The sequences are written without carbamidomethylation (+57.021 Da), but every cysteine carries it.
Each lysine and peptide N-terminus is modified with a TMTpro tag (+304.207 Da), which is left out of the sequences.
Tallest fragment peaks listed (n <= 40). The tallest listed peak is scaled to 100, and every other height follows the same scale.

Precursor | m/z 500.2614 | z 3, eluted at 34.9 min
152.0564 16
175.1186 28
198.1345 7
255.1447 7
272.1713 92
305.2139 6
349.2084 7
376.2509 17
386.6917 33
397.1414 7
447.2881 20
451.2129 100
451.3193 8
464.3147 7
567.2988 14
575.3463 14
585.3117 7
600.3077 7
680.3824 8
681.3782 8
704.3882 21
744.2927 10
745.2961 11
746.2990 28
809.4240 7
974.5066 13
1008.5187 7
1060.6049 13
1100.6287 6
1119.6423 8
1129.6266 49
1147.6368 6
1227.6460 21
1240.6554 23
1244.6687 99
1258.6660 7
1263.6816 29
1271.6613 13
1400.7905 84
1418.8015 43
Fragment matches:
| m/z | ion |
|---|---|
| 175.1186 | y_1 +R |
| 272.1713 | y_2 +P |
| 376.2509 | b_1 +A |
| 447.2881 | b_2 +A |
| 575.3463 | b_3 +Q |
| 704.3882 | b_4 +E |
| 1060.6049 | b_7 +ISR |
| 255.1447 | y_2-NH3 |
| 349.2084 | y_6-H3PO4^2+ |
| 1129.6266 | b_8-H3PO4 |
| 305.2139 | whole tag |
Best match: AAQEISRS(ph)PR (prob. 0.95)
Mods: phosphorylation on S8 | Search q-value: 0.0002 | Organism: Mus musculus | Precursor neutral mass: 1497.762 Da | Residues the ladder does not order: I5-R7

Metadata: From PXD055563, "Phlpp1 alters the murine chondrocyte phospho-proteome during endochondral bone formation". The sample originates from Mus musculus. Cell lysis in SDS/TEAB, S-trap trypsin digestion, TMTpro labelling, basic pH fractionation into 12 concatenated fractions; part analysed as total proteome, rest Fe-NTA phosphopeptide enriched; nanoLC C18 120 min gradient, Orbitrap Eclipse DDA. The sample: material: chondrocytes; extract: phosphopeptide enriched (Fe-NTA); fraction: 01. Protease for the digest: trypsin.